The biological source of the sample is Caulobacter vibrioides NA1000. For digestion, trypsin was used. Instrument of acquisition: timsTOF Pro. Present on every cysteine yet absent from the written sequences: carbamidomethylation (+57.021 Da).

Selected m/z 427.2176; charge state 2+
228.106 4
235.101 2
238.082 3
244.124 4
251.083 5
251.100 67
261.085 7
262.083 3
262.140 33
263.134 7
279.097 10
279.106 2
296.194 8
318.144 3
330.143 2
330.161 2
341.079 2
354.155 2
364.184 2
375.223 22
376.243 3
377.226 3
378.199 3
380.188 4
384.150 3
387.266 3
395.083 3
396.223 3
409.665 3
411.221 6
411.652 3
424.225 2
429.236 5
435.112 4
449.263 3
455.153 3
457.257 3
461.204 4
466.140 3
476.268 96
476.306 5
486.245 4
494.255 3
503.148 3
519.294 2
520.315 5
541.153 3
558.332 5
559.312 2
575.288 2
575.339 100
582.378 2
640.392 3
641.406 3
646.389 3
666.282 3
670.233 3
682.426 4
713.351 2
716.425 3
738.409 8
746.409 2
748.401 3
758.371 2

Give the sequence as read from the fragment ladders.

Precursor record: m/z 427.2176 | charge 2+ | neutral mass 852.421 Da.

The y ions, taken from the C-terminus, build up from water plus a proton (19.018):
y2 262.140: +243.122 = possibly D + K, or R + S (order not shown)
y3 375.223: +113.083 = L/I
y4 476.268: +101.045 = T
y5 575.339: +99.071 = V
y6 738.409: +163.070 = Y
From the last y ion to the intact peptide (MH+): 115.02 = D

Result: DYVTL<gap 243.122>, incomplete where a mass is shown. L stands for leucine or isoleucine, which have the same mass.

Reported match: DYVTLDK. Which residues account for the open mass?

The gap of 243.122 is DK, calculated 243.122.
Peptide mass: 852.423 Da (calculated).

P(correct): 95%
Matched peaks:
575.339: y5
476.268: y4
251.100: a2
262.140: y2
375.223: y3
279.097: b2
738.409: y6
261.085: b2-H2O
429.236: int(VTLD)
461.204: b4-H2O
364.184: int(YVT)